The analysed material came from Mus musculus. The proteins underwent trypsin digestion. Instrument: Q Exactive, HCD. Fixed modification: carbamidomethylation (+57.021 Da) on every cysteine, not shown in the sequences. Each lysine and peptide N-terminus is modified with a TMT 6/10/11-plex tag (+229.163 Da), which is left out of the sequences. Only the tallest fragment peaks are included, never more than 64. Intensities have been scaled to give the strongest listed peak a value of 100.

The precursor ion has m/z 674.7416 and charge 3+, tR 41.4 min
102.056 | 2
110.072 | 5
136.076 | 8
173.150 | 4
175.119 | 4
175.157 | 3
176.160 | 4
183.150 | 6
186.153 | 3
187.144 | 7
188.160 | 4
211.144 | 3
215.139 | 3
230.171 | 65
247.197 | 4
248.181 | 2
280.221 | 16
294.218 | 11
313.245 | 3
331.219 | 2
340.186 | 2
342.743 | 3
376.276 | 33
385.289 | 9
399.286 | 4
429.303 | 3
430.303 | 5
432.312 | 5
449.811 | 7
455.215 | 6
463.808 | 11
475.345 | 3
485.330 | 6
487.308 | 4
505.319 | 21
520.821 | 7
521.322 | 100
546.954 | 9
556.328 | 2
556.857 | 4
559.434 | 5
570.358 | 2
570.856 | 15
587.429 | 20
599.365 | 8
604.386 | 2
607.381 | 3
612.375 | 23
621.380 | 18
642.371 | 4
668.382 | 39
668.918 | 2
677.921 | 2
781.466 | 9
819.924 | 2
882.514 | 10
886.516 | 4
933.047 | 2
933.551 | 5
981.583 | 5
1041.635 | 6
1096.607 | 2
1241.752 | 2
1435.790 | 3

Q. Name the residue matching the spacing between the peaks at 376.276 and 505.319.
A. The spacing of 129.043 matches glutamate (E), whose residue mass is 129.043.

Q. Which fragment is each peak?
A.
- 376.28: y1
- 505.32: y2
- 668.38: y3
- 781.47: y4
- 882.51: y5
- 981.58: y6
- 1096.61: y7
- 1435.79: y10
- 587.43: b1
- 294.22: b1(2+)
- 342.74: b2(2+)
- 399.29: b3(2+)
- 463.81: b4(2+)
- 1041.64: b5
- 521.32: b5(2+)
- 570.86: b6(2+)
- 1241.75: b7
- 621.38: b7(2+)
- 677.92: b8(2+)
- 487.31: y2-H2O
- 612.38: b7-H2O(2+)
- 668.92: b8-H2O(2+)
- 559.43: a1
- 183.15: internal-PI-CO
- 187.14: internal-TI-CO
- 211.14: internal-PI
- 215.14: internal-TI
- 340.19: internal-PIE
- 455.22: internal-PIED
- 102.06: imm E
- 136.08: imm Y
- 230.17: cleaved tag

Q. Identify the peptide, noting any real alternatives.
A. KPIEDVTIYEK
Match probability: 99%

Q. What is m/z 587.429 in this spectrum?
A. m/z: 587.429 | Ion: b1 | Description: the first residue (K), charge 1+